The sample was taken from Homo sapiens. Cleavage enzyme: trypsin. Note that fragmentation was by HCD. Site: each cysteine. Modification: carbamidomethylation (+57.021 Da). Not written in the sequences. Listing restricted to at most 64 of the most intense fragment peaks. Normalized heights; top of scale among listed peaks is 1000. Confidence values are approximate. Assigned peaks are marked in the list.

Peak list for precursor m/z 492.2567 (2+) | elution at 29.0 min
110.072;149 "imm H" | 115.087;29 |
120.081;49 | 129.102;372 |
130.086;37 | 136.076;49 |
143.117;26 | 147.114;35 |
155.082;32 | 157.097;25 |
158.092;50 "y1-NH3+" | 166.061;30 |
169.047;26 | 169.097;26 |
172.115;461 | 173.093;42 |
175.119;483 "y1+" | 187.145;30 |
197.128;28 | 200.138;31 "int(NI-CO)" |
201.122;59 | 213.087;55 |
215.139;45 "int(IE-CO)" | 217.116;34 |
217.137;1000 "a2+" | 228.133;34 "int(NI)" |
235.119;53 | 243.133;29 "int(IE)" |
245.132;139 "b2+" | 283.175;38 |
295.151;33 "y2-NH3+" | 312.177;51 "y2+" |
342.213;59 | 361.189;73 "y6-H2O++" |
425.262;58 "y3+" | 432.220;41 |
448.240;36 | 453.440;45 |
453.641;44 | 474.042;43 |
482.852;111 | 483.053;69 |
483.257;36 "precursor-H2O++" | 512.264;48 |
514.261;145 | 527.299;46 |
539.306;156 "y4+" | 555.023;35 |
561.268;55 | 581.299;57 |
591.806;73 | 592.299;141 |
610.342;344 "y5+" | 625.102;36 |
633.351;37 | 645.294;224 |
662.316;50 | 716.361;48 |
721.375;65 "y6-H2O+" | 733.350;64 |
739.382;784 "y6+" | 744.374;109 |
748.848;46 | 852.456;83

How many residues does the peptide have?
The peptide has 8 residues.

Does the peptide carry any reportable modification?
No.

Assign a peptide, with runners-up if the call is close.
MIEANIHR - near certain, 99%

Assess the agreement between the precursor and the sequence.
The m/z should be 492.2582 in theory, so the error is -3.0 ppm.

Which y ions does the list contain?
y1, y2, y3, y4, y5 and y6.